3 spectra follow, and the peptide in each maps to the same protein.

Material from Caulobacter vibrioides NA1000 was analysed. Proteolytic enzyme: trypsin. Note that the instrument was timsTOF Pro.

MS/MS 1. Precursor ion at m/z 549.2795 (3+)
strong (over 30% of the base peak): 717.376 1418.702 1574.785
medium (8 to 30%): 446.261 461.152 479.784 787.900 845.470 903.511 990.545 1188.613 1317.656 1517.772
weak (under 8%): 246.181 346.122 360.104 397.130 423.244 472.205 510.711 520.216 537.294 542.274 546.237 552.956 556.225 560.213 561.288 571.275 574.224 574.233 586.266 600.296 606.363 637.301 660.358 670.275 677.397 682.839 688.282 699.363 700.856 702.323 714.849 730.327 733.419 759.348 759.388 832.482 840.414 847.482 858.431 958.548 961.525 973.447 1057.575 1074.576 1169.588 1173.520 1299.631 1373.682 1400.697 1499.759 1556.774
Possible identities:
#1 AGVTEDDLKGVDAEVK, very strong, 99%
Fragment ions: y(13) = 1418.70; y(15) = 1574.79; y(7) = 717.38; y(12) = 1317.66; y(11) = 1188.61; y(14) = 1517.77; y(15)++ = 787.90; y(8) = 845.47; y(4) = 446.26; y(9)++ = 479.78; int. TEDD = 461.15; y(5) = 561.29; y(14)++ = 759.39; y(15)-H2O = 1556.77; y(12)-H2O = 1299.63; y(13)-H2O = 1400.70; y(10)++ = 537.29; y(9) = 958.55; y(2) = 246.18; b(7)-H2O = 670.28; int. EDD = 360.10; y(14)-H2O = 1499.76; y(8)++ = 423.24; int. TED = 346.12; y(13)-H2O++ = 700.86; b(7) = 688.28; y(7)-H2O = 699.36; y(6) = 660.36

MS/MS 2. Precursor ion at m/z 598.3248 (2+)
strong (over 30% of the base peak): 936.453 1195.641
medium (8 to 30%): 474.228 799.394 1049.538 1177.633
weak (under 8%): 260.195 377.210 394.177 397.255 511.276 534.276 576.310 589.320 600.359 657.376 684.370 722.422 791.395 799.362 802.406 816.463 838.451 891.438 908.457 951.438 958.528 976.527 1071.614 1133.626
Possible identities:
#1 TTRDPIDHIK, very strong, 99%
Fragment ions: precursor = 1195.64; b(8) = 936.45; b(7) = 799.39; b(9) = 1049.54; b(4) = 474.23; a(8) = 908.46; precursor-H2O++ = 589.32; y(6) = 722.42; y(3) = 397.26; b(6) = 684.37; int. PIDHI = 576.31; y(2) = 260.20; y(8)-NH3 = 976.53

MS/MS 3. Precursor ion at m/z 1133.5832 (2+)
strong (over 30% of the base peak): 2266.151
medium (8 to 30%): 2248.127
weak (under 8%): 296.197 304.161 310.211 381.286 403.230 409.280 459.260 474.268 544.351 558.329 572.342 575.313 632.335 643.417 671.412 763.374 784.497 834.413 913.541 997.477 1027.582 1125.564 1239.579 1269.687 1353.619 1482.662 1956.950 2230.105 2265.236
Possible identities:
#1 LPVVYVIENNQYAMGTAVER, very strong, 99%
Fragment ions: precursor = 2266.15; b(6) = 671.41; y(6) = 632.34; b(7) = 784.50; y(7) = 763.37; b(5) = 572.34; b(4) = 409.28; y(8) = 834.41; b(8) = 913.54; y(4) = 474.27; int. PVVY = 459.26; y(9) = 997.48; y(3) = 403.23; b(3) = 310.21; int. PVVYV = 558.33; y(2) = 304.16; y(11) = 1239.58; y(17) = 1956.95; y(5) = 575.31; a(6) = 643.42; b(11) = 1269.69; b(9) = 1027.58; y(13) = 1482.66; a(4) = 381.29; int. PVV = 296.20; y(12) = 1353.62; a(5) = 544.35

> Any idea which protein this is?
Pyruvate dehydrogenase E1 component subunit alpha (pdhA, A0A0H3C8U6).

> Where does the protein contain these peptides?
LPVVYVIENNQYAMGTAVER (185-204), TTRDPIDHIK (282-291), AGVTEDDLKGVDAEVK (297-312).

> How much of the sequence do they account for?
Of the 343 residues in the protein, the peptides cover 46, or 13%.